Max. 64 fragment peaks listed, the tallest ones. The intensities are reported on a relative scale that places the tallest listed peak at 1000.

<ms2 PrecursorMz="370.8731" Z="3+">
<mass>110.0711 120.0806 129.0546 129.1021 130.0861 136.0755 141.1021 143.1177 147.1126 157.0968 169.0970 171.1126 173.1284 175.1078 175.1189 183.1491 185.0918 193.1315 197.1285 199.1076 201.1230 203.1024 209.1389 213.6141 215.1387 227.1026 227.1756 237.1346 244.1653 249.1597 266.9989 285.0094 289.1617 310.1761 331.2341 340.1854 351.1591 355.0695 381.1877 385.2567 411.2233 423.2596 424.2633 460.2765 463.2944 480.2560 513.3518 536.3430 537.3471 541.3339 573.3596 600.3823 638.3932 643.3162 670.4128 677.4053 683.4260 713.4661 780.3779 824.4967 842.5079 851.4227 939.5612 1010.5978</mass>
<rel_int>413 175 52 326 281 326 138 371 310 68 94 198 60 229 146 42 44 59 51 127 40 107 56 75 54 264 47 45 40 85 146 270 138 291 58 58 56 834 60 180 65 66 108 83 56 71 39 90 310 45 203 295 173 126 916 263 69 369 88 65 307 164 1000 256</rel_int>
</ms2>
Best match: HVSGVYHALK
Confidence: 0.99
PTMs: none
Elemental formula: C51H79N15O13
Theoretical neutral mass: 1109.5982 Da
Precursor mass error: -0.6 ppm
Matched intensity: 20%
Bond coverage: 7 of 9
Precursor neutral mass: 1109.597 Da
Peaks accounted for:
147.1126: y1 +K
331.2341: y3 +AL
237.1346: b2 +HV
381.1877: b4 +SG
480.2560: b5 +V
643.3162: b6 +Y
780.3779: b7 +H
851.4227: b8 +A
129.1021: y1-H2O
130.0861: y1-NH3
209.1389: a2
110.0711: imm H
136.0755: imm Y

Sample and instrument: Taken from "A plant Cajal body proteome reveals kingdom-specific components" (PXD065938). In terms of species, the sample is from Nicotiana benthamiana. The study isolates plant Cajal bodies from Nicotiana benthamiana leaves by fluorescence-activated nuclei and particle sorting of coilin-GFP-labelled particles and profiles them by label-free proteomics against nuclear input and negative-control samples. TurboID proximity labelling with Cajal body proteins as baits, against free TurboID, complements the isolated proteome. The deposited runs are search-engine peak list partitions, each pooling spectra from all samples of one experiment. Sample details: material: leaf nuclear fractions and isolated Cajal bodies; extract: fluorescence-activated sorted nuclei and particles, crosslink reversed; method: label-free, Orbitrap Exploris 480, top20 HCD; pooled peak list. Digest: trypsin. Peaks come from MaxQuant's processed lists, in which most multiply charged fragments are given as 1+.